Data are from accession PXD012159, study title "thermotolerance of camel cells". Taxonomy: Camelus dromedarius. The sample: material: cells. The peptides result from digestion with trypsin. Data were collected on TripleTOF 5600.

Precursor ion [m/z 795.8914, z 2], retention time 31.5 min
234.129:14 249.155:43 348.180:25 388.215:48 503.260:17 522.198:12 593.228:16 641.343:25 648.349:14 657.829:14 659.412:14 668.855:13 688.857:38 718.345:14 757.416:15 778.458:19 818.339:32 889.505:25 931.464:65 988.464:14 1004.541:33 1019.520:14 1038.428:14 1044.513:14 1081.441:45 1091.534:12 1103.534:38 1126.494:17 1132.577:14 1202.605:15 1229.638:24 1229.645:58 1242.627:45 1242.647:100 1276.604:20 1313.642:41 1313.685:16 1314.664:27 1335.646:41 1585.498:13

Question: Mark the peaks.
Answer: y11 (1229.645), y12^2 (688.857), y9 (1004.541), y8 (889.505), y6 (648.349), b9 (1044.513), y10 (1132.577)

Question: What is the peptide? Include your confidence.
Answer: VDFPQDQLTTLTGR
Chance of being right: 90%

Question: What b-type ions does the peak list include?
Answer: b9.